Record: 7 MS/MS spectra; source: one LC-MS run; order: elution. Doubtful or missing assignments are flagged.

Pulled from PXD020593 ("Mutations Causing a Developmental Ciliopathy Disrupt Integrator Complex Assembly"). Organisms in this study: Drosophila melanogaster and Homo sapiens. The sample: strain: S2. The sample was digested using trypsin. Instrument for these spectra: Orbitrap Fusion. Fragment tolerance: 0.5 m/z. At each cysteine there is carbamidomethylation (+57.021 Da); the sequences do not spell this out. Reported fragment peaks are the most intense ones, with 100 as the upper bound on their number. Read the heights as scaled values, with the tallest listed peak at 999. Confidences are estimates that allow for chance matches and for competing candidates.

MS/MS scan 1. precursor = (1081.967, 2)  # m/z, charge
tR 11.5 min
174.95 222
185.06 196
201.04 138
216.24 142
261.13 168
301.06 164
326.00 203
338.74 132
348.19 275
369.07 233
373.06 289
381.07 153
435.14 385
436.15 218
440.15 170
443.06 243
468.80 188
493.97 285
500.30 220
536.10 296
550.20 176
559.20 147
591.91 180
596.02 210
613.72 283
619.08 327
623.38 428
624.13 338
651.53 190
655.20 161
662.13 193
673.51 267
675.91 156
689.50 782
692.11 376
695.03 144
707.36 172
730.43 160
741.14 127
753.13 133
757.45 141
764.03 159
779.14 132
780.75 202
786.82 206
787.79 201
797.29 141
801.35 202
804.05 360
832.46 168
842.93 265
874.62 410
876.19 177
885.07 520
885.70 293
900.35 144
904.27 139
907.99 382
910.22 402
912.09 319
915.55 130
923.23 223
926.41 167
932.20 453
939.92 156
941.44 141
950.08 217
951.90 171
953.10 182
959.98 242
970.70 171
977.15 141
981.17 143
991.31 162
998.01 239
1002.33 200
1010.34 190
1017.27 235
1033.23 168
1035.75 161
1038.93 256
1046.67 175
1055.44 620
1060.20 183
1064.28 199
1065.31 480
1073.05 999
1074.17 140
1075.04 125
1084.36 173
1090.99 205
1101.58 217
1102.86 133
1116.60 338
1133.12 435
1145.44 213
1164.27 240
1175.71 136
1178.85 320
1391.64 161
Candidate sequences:
  GSVGGGGGSNSSNAATDYSTSSGGK via the M+1 peak (confident)
Modifications: none
Matched intensity: 13%
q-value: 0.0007
Order taken from the database: G1-V3, G7-N10, N13-A15, T16-Y18, G23-K25
Marked peaks: 261.13 -> y(3), 301.06 -> b(4), 348.19 -> y(4), 435.14 -> y(5), 536.10 -> y(6), 623.38 -> y(7), 673.51 -> y(14)++, 730.43 -> b(10), 874.62 -> y(19)++, 904.27 -> b(12), 959.98 -> y(22)++, 1002.33 -> y(10)

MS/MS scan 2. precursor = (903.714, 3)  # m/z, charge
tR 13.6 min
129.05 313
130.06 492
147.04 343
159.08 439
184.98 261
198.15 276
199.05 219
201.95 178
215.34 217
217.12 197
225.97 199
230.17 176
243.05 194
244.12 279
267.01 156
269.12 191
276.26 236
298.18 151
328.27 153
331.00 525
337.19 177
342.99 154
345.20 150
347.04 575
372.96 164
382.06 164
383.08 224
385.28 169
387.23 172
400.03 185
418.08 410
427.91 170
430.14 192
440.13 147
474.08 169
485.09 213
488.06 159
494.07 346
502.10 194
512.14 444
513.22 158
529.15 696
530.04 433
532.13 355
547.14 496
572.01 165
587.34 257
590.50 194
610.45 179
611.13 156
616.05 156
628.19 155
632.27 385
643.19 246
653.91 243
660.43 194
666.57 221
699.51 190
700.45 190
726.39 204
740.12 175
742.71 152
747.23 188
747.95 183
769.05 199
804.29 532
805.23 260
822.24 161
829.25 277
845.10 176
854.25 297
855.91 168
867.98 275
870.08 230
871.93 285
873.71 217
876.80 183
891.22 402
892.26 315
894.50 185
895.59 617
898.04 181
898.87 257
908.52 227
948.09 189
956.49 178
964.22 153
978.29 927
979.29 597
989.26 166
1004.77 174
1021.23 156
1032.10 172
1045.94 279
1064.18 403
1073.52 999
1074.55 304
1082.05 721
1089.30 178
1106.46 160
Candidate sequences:
  TDNSEPQN(deam)GNTGWSNQSSGSQNAAEK (leaning)
  TDNSEPQNGN(deam)TGWSNQSSGSQNAAEK (doubtful)
  TDNSEPQNGNTGWSN(deam)QSSGSQNAAEK (doubtful)
Marked peaks, taking the likeliest candidate: 129.05 -> y(1)-H2O, 147.04 -> y(1), 159.08 -> imm(W), 331.00 -> b(3), 347.04 -> y(3), 400.03 -> b(4)-H2O or y(4)-H2O, 418.08 -> y(4) or b(4), 532.13 -> y(5), 547.14 -> b(5), 643.19 -> y(6)-NH3, 747.23 -> y(7), 804.29 -> y(8), 805.23 -> y(8) isotope, 891.22 -> y(9), 978.29 -> y(10), 979.29 -> y(10) isotope, 1082.05 -> y(21)++, 1089.30 -> b(21)++ or y(11)-NH3, 1106.46 -> y(11)

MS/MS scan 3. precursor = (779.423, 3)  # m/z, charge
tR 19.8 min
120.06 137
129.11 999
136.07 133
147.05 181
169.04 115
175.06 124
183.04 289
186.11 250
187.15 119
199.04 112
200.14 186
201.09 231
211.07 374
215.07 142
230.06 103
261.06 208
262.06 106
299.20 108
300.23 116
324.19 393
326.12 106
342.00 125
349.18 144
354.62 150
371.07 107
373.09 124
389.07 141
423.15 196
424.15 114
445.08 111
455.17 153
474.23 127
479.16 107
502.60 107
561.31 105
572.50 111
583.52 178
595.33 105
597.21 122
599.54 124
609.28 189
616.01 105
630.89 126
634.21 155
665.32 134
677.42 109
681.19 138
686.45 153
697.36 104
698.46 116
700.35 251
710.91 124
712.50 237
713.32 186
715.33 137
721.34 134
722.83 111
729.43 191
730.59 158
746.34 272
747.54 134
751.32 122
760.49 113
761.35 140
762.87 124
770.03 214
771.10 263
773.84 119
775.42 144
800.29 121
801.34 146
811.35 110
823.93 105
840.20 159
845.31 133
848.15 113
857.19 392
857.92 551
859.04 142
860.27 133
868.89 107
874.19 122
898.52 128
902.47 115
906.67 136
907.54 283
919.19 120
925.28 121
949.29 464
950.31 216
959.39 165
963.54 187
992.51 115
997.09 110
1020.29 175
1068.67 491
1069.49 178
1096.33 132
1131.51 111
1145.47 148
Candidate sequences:
  AKPLIVPDELKDNGVVEEQNK via the M+1 peak (confident)
Modifications: none
Matched intensity: 25%
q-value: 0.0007
Order taken from the database: A1-K2, L4-V6, P7-D8, E9-K11, D12-N13, G14-V15, E17-Q19
Marked peaks: 129.11 -> y(1)-H2O, 147.05 -> y(1), 183.04 -> b(2)-NH3, 200.14 -> b(2), 261.06 -> y(2), 324.19 -> y(5)++, 746.34 -> y(6), 747.54 -> y(6) isotope, 751.32 -> y(13)++, 845.31 -> y(7) or b(16)++, 857.19 -> y(15)++, 902.47 -> y(8), 963.54 -> b(9) or y(17)++, 1020.29 -> y(18)++, 1068.67 -> y(19)++, 1131.51 -> y(10)

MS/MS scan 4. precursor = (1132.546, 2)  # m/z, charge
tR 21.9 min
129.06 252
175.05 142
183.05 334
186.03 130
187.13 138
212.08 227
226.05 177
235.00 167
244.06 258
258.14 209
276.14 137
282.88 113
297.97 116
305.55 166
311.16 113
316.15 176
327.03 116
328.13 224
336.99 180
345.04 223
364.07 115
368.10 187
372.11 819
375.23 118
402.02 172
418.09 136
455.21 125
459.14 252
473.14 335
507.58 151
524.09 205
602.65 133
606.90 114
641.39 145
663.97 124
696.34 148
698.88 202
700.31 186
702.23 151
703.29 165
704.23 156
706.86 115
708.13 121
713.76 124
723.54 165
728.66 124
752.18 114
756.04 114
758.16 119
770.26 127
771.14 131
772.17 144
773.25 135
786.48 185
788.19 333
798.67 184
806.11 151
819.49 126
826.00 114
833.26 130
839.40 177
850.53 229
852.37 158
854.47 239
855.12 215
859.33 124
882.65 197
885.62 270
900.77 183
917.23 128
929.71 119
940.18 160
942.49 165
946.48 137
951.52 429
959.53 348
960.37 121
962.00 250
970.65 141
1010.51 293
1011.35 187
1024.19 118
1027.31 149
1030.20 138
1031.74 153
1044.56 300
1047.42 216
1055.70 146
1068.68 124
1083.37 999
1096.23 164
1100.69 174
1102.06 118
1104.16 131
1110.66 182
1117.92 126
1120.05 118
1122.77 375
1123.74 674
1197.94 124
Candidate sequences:
  DQTPIFTHSNYGNPAFTPQK via the M+1 peak (confident)
Modifications: none
Matched intensity: 23%
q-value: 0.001
Order taken from the database: D1-Q2, P4-F6, T7-H8, N10-Y11, G12-N13, P14-F16, P18-K20
Marked peaks: 129.06 -> y(1)-H2O, 226.05 -> b(2)-H2O, 244.06 -> b(2), 327.03 -> b(3)-H2O, 328.13 -> b(3)-NH3, 345.04 -> b(3), 372.11 -> y(3), 455.21 -> y(4)-H2O, 473.14 -> y(4), 702.23 -> b(6), 788.19 -> y(7), 940.18 -> b(8), 959.53 -> y(9), 960.37 -> y(9) isotope, 1010.51 -> b(9)-NH3 or y(18)++, 1027.31 -> b(9), 1122.77 -> p-H2O++

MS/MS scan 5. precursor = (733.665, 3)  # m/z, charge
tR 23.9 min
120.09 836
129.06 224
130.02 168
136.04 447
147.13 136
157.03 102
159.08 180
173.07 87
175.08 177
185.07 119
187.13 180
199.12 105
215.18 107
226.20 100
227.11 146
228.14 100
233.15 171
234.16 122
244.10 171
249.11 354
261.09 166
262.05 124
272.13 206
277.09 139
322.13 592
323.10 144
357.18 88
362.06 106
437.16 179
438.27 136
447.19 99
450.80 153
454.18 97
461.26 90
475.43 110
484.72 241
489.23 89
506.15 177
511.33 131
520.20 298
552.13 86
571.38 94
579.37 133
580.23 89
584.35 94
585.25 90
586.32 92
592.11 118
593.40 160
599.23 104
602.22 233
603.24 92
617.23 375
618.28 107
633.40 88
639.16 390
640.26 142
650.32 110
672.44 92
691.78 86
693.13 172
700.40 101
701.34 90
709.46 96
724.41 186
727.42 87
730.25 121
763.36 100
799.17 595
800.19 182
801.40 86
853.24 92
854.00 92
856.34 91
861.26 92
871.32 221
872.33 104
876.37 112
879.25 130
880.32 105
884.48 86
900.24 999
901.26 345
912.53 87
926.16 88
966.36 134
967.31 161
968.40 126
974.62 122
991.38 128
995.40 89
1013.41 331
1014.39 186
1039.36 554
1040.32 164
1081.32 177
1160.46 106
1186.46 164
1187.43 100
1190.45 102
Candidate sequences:
  YITHSPN(deam)GPAFLTCSDDFR (fairly confident)
Modifications: deamidation on N7
Matched intensity: 50%
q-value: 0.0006
Order taken from the database: Y1-I2, T3-S5, P6-G8
Marked peaks: 120.09 -> imm(F), 136.04 -> imm(Y), 157.03 -> y(1)-H2O, 175.08 -> y(1), 249.11 -> a(2), 277.09 -> b(2), 322.13 -> y(2), 437.16 -> y(3), 450.80 -> y(7)++, 484.72 -> b(9)++, 520.20 -> b(10)++, 552.13 -> y(4), 602.22 -> b(5), 603.24 -> b(5) isotope, 639.16 -> y(5), 640.26 -> y(5) isotope, 650.32 -> b(12)++, 799.17 -> y(6), 800.19 -> y(6) isotope, 871.32 -> b(8), 872.33 -> b(8) isotope, 900.24 -> y(7), 901.26 -> y(7) isotope, 995.40 -> y(8)-H2O, 1013.41 -> y(8), 1014.39 -> y(8) isotope, 1039.36 -> b(10), 1040.32 -> b(10) isotope, 1160.46 -> y(9), 1186.46 -> b(11), 1187.43 -> b(11) isotope

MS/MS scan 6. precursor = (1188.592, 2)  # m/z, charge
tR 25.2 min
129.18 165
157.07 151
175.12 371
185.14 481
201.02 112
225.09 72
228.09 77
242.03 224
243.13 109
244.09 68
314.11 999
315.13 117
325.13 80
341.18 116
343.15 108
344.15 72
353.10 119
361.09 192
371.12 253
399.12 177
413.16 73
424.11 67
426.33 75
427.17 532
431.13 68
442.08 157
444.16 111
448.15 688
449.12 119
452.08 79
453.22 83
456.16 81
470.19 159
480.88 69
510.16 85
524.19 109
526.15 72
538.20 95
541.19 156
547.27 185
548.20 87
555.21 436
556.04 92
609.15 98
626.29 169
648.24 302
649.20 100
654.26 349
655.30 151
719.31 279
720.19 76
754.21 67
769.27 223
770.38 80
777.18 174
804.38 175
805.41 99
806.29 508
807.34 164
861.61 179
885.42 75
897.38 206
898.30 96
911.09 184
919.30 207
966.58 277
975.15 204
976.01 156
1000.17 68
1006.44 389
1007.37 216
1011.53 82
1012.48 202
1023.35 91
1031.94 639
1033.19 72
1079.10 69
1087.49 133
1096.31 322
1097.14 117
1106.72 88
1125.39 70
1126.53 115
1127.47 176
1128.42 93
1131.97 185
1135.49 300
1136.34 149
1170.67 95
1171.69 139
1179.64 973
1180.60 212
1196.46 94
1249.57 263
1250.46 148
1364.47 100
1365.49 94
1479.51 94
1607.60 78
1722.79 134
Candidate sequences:
  LAELQVDKN(deam)DNESLSATVSWR (tentative)
  LAELQVDKNDN(deam)ESLSATVSWR (tentative)
The doubt is over which residue is modified.
Marked peaks, taking the likeliest candidate: 157.07 -> a(2) or y(1)-H2O, 175.12 -> y(1), 185.14 -> b(2), 314.11 -> b(3), 343.15 -> y(2)-H2O, 361.09 -> y(2), 399.12 -> a(4), 427.17 -> b(4), 431.13 -> y(3)-NH3, 448.15 -> y(3), 449.12 -> y(3) isotope, 538.20 -> b(5)-NH3, 547.27 -> y(4), 548.20 -> y(4) isotope, 555.21 -> b(5), 556.04 -> b(5) isotope, 626.29 -> a(6), 648.24 -> y(5), 649.20 -> y(5) isotope, 654.26 -> b(6), 655.30 -> b(6) isotope, 719.31 -> y(6), 720.19 -> y(6) isotope, 769.27 -> b(7), 770.38 -> b(7) isotope, 804.38 -> y(14)++, 806.29 -> y(7), 807.34 -> y(7) isotope, 897.38 -> b(8), 898.30 -> b(8) isotope, 919.30 -> y(8), 1006.44 -> y(9), 1007.37 -> y(9) isotope, 1012.48 -> b(9), 1031.94 -> y(18)++, 1096.31 -> y(19)++, 1127.47 -> b(10), 1128.42 -> b(10) isotope, 1131.97 -> y(20)++, 1135.49 -> y(10), 1136.34 -> y(10) isotope, 1179.64 -> p-H2O++, 1249.57 -> y(11), 1250.46 -> y(11) isotope, 1364.47 -> y(12), 1365.49 -> y(12) isotope, 1479.51 -> y(13), 1607.60 -> y(14), 1722.79 -> y(15)

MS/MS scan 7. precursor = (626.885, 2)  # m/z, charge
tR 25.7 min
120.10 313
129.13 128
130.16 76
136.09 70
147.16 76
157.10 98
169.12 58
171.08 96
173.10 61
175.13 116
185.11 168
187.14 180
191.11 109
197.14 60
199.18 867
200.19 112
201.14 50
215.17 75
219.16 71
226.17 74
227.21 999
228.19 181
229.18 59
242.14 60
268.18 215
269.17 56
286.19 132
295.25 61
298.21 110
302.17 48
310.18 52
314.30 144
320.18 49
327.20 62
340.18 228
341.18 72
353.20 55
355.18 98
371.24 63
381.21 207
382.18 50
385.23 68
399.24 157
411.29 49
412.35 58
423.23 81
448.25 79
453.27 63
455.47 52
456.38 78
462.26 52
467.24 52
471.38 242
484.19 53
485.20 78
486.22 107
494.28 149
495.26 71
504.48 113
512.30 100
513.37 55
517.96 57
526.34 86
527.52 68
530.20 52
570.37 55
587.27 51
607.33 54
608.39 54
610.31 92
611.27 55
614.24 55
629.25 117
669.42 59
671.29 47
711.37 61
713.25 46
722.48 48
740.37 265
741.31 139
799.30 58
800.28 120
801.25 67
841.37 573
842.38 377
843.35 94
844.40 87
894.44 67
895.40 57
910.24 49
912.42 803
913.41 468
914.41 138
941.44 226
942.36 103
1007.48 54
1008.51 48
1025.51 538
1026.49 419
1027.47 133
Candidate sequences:
  ILIATLPQ(deam)NLR (tentative)
  ILIATLPQN(deam)LR (doubtful)
The doubt is over which residue is modified.
Marked peaks, taking the likeliest candidate: 157.10 -> y(1)-H2O, 175.13 -> y(1), 199.18 -> a(2), 227.21 -> b(2), 340.18 -> b(3), 385.23 -> y(3)-NH3, 411.29 -> b(4), 494.28 -> b(5)-H2O, 512.30 -> b(5), 607.33 -> b(6)-H2O, 722.48 -> b(7), 741.31 -> y(6), 842.38 -> y(7), 843.35 -> y(7) isotope, 913.41 -> y(8), 914.41 -> y(8) isotope, 1026.49 -> y(9), 1027.47 -> y(9) isotope